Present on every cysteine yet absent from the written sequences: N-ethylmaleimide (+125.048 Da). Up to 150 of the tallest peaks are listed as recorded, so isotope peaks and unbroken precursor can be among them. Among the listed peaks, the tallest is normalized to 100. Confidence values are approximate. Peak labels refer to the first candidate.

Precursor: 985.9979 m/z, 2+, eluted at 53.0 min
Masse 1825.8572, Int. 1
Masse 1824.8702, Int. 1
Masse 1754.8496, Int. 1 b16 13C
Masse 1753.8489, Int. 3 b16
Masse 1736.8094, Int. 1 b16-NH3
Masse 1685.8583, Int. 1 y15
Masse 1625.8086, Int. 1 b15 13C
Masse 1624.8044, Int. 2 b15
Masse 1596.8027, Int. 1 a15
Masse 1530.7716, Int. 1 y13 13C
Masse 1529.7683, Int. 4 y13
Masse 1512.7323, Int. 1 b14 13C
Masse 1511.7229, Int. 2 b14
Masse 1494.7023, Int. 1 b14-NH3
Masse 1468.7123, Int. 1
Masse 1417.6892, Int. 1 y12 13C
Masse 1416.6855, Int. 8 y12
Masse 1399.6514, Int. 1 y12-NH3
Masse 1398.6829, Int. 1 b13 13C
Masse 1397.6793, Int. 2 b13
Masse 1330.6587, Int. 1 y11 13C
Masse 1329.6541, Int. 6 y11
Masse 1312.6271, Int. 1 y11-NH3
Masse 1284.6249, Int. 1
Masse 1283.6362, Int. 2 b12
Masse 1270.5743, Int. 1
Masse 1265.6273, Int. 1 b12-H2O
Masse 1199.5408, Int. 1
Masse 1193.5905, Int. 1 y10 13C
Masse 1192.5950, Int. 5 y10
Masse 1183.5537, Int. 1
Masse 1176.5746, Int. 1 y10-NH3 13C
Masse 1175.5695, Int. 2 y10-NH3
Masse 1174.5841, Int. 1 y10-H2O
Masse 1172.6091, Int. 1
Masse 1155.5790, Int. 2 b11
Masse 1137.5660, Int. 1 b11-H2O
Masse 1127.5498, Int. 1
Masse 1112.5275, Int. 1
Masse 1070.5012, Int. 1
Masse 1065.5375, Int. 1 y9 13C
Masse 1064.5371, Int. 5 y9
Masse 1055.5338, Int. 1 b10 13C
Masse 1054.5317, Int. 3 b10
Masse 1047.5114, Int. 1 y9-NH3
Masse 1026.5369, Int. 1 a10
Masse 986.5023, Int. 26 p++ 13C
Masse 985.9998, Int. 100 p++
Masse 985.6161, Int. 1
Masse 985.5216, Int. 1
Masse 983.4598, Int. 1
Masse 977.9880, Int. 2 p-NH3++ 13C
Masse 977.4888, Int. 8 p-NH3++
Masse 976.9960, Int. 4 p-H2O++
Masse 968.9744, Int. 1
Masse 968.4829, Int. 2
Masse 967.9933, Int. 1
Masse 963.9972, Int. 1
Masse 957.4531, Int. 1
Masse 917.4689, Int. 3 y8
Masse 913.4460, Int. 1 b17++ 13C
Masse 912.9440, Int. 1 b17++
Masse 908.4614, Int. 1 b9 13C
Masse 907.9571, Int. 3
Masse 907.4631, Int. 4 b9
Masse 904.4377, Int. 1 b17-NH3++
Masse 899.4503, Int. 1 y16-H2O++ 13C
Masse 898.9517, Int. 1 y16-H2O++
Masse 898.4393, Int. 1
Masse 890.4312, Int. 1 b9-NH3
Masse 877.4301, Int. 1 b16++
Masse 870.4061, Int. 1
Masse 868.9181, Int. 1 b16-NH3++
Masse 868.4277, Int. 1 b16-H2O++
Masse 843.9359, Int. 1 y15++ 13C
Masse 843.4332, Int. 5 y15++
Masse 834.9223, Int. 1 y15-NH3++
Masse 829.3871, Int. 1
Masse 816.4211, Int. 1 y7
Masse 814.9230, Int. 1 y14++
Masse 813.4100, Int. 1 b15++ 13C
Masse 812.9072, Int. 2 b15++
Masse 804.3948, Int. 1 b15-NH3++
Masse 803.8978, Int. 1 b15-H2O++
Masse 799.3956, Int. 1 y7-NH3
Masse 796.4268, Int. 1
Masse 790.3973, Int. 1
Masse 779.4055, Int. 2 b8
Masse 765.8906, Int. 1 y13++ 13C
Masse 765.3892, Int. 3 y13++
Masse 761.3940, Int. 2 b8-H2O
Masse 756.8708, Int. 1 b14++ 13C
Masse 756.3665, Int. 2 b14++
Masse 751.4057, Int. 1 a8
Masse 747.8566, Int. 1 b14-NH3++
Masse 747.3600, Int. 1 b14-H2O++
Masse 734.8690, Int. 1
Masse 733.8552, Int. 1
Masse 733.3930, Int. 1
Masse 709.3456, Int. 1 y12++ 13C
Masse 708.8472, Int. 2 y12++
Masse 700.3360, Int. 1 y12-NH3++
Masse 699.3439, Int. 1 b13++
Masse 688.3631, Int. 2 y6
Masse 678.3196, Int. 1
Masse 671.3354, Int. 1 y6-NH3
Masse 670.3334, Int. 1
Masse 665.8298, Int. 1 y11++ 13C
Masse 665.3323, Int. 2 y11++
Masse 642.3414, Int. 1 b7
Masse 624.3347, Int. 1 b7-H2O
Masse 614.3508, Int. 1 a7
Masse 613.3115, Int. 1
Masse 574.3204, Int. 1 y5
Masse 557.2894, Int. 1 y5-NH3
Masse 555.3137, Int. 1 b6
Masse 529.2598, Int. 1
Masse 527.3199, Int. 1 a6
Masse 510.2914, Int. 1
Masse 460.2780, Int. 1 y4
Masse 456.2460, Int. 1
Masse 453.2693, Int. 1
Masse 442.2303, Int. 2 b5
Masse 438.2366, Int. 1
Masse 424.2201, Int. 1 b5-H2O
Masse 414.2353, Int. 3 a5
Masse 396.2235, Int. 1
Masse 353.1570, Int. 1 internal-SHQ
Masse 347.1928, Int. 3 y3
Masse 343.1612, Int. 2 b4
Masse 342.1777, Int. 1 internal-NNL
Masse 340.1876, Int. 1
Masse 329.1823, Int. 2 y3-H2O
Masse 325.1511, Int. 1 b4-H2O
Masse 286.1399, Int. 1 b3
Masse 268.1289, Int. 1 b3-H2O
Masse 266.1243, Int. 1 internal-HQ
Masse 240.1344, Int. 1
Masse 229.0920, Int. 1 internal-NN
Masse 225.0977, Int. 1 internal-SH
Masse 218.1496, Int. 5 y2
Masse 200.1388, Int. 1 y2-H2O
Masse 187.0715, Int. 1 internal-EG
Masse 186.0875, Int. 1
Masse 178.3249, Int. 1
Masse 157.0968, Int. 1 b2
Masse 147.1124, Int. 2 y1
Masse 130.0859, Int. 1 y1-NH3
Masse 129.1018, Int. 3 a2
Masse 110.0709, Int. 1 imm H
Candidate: GVEGVLSHQFTQNNLEAK (99%)
Modified residues: none; Chemical formula: C85H135N25O29; Calculated mass: 1969.9858 Da; Precursor error: -2.3 ppm; Intensity explained: 93%; Cleavages seen: 16 of 17; Precursor neutral mass: 1969.981 Da

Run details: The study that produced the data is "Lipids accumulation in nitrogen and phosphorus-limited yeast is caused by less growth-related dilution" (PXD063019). Organisms in this study: Yarrowia lipolytica and Rhodotorula toruloides. Conditions of this sample: strain: IFO0880; material: cells; method: label-free data-dependent acquisition, Orbitrap Fusion Lumos. Proteins were cut into peptides with trypsin. The peptide ions were fragmented by HCD.